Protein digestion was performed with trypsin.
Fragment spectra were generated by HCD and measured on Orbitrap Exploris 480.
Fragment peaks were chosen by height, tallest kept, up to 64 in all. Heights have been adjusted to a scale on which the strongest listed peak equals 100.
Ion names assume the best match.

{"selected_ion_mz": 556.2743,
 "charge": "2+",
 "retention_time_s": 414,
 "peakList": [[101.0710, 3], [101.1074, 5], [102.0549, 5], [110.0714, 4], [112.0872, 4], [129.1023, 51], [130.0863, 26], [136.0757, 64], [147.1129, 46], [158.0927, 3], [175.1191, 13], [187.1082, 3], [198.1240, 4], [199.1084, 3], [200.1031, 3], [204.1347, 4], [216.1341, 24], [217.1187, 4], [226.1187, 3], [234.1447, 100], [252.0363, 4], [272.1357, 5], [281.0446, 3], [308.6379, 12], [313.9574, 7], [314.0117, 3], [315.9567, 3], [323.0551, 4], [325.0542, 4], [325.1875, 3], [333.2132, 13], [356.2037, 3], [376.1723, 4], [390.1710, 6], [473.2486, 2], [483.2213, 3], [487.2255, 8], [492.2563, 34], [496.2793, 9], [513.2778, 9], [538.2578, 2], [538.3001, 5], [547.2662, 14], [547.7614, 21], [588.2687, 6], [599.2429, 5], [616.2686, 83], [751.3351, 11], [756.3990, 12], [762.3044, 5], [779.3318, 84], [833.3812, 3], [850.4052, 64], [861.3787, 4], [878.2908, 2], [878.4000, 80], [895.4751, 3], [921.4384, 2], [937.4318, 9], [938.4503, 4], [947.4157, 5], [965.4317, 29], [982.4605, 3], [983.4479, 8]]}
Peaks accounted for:
147.1129 → y1
234.1447 → y2
333.2132 → y3
496.2793 → y4
272.1357 → b2
487.2255 → b4
616.2686 → b5
308.6379 → b5^2
779.3318 → b6
390.1710 → b6^2
878.4000 → b7
965.4317 → b8
483.2213 → b8^2
129.1023 → y1-H2O
130.0863 → y1-NH3
216.1341 → y2-H2O
217.1187 → y2-NH3
937.4318 → y8-H2O
599.2429 → b5-NH3
762.3044 → b6-NH3
861.3787 → b7-NH3
947.4157 → b8-H2O
751.3351 → a6
850.4052 → a7
547.2662 → parent-H2O^2
547.7614 → parent-NH3^2
187.1082 → internal-VS
101.0710 → imm Q
101.1074 → imm K
102.0549 → imm E
112.0872 → imm R-NH3
136.0757 → imm Y
Best candidate: RDSQEYVSK
Conf.: 0.99
Lower-ranked matches: none
Modifications: none; Elemental formula: C46H74N14O18; Mass error: +3.1 ppm; Explained intensity: 83%; Bond coverage: 6 of 8; Observed mass: 1110.534 Da; Cleavage: one end was not made by the enzyme